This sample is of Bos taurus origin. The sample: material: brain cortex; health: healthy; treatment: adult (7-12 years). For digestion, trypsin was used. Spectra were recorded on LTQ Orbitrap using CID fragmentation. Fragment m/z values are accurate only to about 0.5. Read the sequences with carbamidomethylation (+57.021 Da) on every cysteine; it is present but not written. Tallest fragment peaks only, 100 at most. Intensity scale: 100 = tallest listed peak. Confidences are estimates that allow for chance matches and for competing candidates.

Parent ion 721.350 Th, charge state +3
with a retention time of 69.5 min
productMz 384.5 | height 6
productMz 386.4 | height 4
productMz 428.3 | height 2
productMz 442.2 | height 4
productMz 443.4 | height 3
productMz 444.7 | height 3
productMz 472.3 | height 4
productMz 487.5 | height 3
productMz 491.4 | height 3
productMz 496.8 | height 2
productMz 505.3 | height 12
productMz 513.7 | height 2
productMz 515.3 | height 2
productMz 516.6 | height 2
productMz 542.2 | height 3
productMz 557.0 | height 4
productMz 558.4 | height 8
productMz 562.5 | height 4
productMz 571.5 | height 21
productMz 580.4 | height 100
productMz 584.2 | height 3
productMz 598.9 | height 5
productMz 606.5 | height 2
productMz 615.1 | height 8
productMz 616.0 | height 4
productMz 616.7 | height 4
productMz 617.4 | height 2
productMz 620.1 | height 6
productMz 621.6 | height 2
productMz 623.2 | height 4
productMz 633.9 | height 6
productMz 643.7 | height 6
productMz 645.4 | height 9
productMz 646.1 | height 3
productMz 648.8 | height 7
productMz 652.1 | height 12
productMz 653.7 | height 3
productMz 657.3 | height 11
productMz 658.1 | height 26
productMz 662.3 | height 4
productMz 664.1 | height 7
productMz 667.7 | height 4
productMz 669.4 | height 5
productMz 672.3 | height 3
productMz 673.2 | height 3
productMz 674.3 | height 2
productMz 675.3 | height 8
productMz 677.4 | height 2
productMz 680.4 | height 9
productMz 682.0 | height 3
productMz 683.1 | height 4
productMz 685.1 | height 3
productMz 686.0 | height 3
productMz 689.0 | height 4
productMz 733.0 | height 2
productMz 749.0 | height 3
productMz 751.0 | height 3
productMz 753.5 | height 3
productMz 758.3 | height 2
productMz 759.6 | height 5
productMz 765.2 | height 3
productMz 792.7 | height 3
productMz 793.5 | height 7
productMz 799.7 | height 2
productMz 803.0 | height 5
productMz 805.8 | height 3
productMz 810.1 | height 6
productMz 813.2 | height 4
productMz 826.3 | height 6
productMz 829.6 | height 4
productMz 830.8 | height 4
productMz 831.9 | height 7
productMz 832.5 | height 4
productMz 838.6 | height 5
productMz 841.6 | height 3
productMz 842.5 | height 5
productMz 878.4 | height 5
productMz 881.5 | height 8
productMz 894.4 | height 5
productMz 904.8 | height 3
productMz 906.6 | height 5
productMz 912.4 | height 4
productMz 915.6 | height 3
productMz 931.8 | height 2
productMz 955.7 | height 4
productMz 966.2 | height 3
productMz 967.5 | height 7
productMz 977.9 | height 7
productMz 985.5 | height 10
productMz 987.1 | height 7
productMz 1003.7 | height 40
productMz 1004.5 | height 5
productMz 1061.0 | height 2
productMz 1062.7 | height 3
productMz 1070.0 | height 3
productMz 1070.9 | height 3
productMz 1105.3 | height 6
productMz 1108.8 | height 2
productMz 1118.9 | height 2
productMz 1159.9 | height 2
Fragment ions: 558.4 = y6; 645.4 = y7 +S; 580.4 = y12(2+); 680.4 = y14(2+) +TV; 1003.7 = b10; 652.1 = b13(2+) +PTT; 571.5 = y12-H2O(2+); 985.5 = b10-H2O; 1004.5 = b10+i
Sequence: ATPGMEESTVPTTQSSATPAAK 90%
Modified residues: none
Molecular formula: C89H148N24O36S
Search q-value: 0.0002
Observed mass: 2161.028 Da
Residues whose order the peaks leave open: A1-S8, T9-V10, P11-T13, Q14-S15, A17-K22